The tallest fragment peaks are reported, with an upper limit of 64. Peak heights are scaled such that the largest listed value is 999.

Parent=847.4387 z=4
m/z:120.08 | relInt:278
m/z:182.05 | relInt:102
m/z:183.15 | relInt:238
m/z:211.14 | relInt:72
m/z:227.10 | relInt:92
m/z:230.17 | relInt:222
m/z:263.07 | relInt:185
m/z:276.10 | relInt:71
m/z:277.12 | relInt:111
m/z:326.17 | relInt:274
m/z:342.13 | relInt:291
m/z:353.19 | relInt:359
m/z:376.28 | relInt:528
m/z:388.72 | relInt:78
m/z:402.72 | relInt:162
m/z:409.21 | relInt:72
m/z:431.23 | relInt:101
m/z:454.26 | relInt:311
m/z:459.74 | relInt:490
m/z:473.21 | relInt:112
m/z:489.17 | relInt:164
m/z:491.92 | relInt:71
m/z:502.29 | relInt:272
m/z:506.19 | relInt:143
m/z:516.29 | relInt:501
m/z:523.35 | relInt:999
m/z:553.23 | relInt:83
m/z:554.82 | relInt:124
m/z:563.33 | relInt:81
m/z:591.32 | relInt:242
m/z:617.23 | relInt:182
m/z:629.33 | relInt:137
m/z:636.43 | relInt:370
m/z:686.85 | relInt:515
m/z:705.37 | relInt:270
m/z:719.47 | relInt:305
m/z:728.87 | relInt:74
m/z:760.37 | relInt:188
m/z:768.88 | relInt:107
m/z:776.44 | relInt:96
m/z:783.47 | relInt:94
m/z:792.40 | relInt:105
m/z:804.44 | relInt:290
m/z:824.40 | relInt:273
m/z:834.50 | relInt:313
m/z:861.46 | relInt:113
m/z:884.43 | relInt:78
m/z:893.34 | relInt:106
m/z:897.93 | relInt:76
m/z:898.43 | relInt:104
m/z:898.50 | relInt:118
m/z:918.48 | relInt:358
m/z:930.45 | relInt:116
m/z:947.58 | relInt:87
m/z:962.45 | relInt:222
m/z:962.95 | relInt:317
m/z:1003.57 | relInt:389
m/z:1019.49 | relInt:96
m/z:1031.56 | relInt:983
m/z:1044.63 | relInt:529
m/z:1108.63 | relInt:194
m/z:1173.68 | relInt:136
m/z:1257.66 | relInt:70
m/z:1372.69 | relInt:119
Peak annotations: 376.28: y1, 523.35: y2, 636.43: y3, 783.47: y4, 898.50: y5, 1108.63: y7, 554.82: y7^2+, 454.26: b2, 591.32: b3, 705.37: b4, 353.19: b4^2+, 804.44: b5, 402.72: b5^2+, 861.46: b6, 431.23: b6^2+, 918.48: b7, 459.74: b7^2+, 1031.56: b8, 516.29: b8^2+, 1257.66: b10, 629.33: b10^2+, 1372.69: b11, 686.85: b11^2+, 760.37: b12^2+, 824.40: b13^2+, 897.93: b14^2+, 962.45: b15^2+, 719.47: y4-CH4SO, 834.50: y5-CH4SO, 947.58: y6-CH4SO, 1044.63: y7-CH4SO, 1173.68: y8-CH4SO, 563.33: a3, 776.44: a5, 1003.57: a8, 183.15: int(LP-CO), 211.14: int(LP), 227.10: int(PE), 263.07: int(DM(ox)), 276.10: int(M(ox)Q), 277.12: int(FE), 326.17: int(PLD), 342.13: int(PED), 473.21: int(PLDM(ox)), 489.17: int(PEDM(ox)), 617.23: int(PEDM(ox)Q), 120.08: imm(F), 230.17: cleaved tag, 898.43: b14^2+ M+1, 962.95: b15^2+ M+1
Assignment: (tmt)-SHHNVGGLPEDM(ox)QFELIEPLDM(ox)LFK(tmt) [almost certain]
Modified residues: a TMT 6/10/11-plex tag on the N-terminus, oxidation on M12, oxidation on M22 and a TMT 6/10/11-plex tag on K25
Chemical formula: C146[13C]8H238N34[15N]2O45S2
Theoretical neutral mass: 3385.7092 Da
Error: +4.9 ppm
Intensity explained: 90%
Bond coverage: 19 of 24
Source protein: GMP synthase [glutamine-hydrolyzing] (guaA, B8FNW7)
Protein positions: 342-366
Organism: Desulfitobacterium hafniense
Neutral mass: 3385.726 Da
Residues whose order the peaks leave open: S1-H2, P9-E10, L16-E18, P19-L20

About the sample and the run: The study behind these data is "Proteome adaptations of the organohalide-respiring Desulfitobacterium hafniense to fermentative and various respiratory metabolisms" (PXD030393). The sample comes from Desulfitobacterium hafniense DCB-2. Sample details: strain: DCB-2; material: cells; extract: OFF-Gel peptide fraction; fraction: 02. The peptides result from digestion with trypsin. Setup: Orbitrap Fusion Lumos, HCD.